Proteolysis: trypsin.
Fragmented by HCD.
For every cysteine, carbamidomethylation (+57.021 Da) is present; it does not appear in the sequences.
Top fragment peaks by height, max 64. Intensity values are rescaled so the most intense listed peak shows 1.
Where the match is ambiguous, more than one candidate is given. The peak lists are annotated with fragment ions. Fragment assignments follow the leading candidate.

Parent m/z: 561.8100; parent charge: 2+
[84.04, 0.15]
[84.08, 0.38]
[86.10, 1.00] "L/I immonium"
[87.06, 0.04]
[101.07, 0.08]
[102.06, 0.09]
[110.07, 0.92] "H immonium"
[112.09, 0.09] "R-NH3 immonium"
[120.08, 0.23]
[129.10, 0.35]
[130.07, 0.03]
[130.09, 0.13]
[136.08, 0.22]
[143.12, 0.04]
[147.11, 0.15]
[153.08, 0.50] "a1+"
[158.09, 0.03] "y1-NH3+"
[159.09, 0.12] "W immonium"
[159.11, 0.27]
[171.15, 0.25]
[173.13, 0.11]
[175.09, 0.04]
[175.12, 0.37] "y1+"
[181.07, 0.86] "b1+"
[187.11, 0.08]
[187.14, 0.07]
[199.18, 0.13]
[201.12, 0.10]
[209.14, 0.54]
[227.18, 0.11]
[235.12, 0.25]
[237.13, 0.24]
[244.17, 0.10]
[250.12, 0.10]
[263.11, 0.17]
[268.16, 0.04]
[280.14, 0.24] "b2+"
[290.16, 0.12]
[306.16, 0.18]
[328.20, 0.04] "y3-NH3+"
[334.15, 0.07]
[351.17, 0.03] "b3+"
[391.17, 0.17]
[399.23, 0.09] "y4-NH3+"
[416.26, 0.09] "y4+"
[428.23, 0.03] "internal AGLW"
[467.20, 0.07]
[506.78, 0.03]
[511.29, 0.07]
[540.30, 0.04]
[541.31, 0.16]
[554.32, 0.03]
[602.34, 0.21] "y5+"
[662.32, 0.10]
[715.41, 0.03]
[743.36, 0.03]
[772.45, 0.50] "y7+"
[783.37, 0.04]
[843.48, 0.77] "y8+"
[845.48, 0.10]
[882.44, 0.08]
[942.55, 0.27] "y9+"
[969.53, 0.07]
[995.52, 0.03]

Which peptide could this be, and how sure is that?
(carb)-HVAGLWAGLR (confidence 0.99)